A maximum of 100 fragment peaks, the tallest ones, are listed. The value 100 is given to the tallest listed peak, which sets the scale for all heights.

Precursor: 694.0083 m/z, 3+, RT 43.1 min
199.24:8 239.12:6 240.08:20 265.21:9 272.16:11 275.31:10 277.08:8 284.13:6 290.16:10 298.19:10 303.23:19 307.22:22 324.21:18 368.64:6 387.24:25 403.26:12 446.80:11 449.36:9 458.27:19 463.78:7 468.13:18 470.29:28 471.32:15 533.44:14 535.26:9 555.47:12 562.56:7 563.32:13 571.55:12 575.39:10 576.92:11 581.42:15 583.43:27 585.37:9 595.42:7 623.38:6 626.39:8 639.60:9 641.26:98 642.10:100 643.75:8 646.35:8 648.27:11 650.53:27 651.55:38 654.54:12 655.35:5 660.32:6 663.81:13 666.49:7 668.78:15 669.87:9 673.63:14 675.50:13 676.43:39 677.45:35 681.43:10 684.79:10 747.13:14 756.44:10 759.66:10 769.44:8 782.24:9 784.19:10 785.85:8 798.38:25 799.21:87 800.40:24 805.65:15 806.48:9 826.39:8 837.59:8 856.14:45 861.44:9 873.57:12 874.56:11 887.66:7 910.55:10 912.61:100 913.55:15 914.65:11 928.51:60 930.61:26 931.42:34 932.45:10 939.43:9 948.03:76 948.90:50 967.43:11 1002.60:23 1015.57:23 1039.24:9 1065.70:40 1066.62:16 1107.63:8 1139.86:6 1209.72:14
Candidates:
  [+57.0215]-KALDSTTVAAHESEIYC[+57.0215]K 60%
  K[+57.0215]ALDSTTVAAHESEIYC[+57.0215]K 30%
The doubt is over which residue is modified.
From protein: Cysteine and glycine-rich protein 3 (Csrp3, P50462)
Location: 42-59
Ion assignments for the first candidate: y2-NH3 (290.16) | y2 (307.22) | b9-H2O(2+) (463.78) | y3 (470.29) | y8(2+) (533.44) | b11(2+) (576.92) | y4 (583.43) | y10-H2O(2+) (595.42) | b12(2+) (641.26) | b7-H2O (756.44) | y14(2+) (798.38) | y15(2+) (856.14) | b8 (873.57) | b16(2+) (887.66) | y16(2+) (912.61) | y7 (928.51) | y17(2+) (948.03) | b17(2+) (967.43) | b10 (1015.57) | y8 (1065.70) | y8 M+1 (1066.62)

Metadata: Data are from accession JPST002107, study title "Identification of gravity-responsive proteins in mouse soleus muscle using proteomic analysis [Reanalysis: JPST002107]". The biological material was derived from Mus musculus. Sample conditions: strain: C57BL/6J; material: soleus muscle; treatment: spaceflight. Proteolysis: trypsin. Spectra from LTQ Orbitrap Elite. Fragment tolerance: 0.5 m/z.